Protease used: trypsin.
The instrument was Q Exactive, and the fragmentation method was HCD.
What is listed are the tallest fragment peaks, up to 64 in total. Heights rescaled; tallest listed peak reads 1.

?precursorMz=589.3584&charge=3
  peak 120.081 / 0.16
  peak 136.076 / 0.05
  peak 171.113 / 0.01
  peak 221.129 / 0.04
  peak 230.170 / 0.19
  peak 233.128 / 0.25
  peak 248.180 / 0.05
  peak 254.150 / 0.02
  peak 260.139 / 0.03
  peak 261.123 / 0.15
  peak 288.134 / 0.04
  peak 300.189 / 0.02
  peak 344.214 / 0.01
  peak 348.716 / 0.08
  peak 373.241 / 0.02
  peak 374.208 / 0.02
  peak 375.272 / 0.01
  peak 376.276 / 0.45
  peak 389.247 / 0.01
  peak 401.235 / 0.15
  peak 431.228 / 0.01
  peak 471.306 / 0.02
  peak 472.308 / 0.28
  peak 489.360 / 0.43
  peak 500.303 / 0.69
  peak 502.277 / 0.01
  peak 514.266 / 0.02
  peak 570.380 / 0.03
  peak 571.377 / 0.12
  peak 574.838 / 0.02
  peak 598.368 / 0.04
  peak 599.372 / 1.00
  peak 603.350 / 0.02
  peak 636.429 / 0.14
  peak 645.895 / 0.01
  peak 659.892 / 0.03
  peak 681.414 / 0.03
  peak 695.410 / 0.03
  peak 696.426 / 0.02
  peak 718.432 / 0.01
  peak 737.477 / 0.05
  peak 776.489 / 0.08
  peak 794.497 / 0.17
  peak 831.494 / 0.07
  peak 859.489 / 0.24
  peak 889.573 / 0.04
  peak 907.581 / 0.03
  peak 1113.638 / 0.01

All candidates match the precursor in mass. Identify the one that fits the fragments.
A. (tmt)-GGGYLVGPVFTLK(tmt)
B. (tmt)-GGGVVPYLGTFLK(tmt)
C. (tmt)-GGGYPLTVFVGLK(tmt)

B.

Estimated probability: 0.99
Matched peaks: {"376.276": "y1 +K(tmt)", "489.360": "y2 +L", "636.429": "y3 +F", "737.477": "y4 +T", "794.497": "y5 +G", "907.581": "y6 +L", "344.214": "b2 +(tmt)-GG", "401.235": "b3 +G", "500.303": "b4 +V", "599.372": "b5 +V", "696.426": "b6 +P", "859.489": "b7 +Y", "776.489": "y5-H2O", "889.573": "y6-H2O", "373.241": "a3", "472.308": "a4", "571.377": "a5", "831.494": "a7", "171.113": "int(LG)", "233.128": "int(PY-CO)", "261.123": "int(PY)", "374.208": "int(PYL)", "431.228": "int(PYLG)", "120.081": "imm F", "136.076": "imm Y", "230.170": "tag ion"}